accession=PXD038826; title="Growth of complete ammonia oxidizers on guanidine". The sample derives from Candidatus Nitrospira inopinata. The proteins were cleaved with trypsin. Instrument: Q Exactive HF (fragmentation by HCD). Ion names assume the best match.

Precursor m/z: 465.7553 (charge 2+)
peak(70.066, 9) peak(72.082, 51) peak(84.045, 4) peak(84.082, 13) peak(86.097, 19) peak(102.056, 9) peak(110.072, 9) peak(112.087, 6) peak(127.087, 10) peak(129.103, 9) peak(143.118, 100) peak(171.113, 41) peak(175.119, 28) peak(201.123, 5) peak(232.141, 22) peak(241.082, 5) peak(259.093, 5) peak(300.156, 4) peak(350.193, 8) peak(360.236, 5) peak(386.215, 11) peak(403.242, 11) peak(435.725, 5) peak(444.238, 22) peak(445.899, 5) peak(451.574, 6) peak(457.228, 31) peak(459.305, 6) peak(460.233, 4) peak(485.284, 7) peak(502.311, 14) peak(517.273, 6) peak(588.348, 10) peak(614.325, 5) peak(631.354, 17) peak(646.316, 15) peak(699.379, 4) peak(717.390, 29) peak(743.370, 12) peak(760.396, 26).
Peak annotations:
- 175.119: y1
- 232.141: y2
- 403.242: y3
- 502.311: y4
- 631.354: y5
- 760.396: y6
- 171.113: b2
- 300.156: b3
- 386.215: y3-17
- 485.284: y4-17
- 614.325: y5-17
- 743.370: y6-17
- 143.118: a2
- 241.082: int(EE-18)
- 259.093: int(EE)
- 457.228: int(VEEV)
- 72.082: Imm-V
- 84.045: Imm-E-18
- 102.056: Imm-E
- 112.087: Imm-R-17
Possible identities:
1) AVEEVK[Carbamyl]GR, probability 90%
Mods: carbamylation on K6; Chemical formula: C38H67N13O14; Calculated mass: 929.4930 Da; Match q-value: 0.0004; From protein: Bifunctional chorismate mutase/prephenate dehydratase (pheA, A0A0S4KV36); Residues: 372-379; Residues whose order the peaks leave open: A1-V2